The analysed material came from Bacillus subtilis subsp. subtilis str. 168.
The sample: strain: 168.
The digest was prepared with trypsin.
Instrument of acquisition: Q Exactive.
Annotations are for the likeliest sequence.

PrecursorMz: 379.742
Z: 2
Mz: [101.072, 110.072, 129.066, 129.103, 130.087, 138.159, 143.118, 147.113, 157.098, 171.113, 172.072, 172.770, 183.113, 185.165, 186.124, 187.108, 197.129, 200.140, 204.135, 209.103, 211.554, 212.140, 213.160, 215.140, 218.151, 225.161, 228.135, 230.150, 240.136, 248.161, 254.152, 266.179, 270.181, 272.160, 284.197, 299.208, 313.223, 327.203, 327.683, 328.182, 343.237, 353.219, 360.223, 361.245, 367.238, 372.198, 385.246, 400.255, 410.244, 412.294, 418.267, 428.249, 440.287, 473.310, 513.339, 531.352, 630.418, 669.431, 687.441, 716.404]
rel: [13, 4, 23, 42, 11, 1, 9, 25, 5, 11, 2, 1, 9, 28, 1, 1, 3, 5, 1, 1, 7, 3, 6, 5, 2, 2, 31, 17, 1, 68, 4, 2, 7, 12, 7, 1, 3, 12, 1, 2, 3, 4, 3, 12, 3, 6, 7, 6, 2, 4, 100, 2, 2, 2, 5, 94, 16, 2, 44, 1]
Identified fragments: y1 at 147.113, y2 at 248.161, y3 at 361.245, y4 at 418.267, y5 at 531.352, y5²⁺ at 266.179, y6 at 630.418, y7 at 687.441, b2 at 129.066, b3 at 228.135, y1-H2O at 129.103, y1-NH3 at 130.087, y2-H2O at 230.150, y3-H2O at 343.237, y4-H2O at 400.255, y5-H2O at 513.339, y7-H2O at 669.431, a2 at 101.072, a3 at 200.140, int. IG-CO at 143.118, int. GV at 157.098, int. IG at 171.113, int. VI-CO at 185.165, int. LT-H2O at 197.129, int. VI at 213.160, int. LT at 215.140, int. GLT-H2O at 254.152, int. GVI at 270.181, int. GLT at 272.160, int. IGL at 284.197, int. GVIG at 327.203, int. IGLT at 385.246
Peptide call: AGVIGLTK (confidence 99%)
Modified residues: none; Formula: C34H63N9O10; Calculated mass: 757.4698 Da; Intensity explained: 90%; Bond coverage: 7 of 7; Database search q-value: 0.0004; Organism: Bacillus subtilis; Precursor neutral mass: 757.469 Da; Residues whose order the peaks leave open: none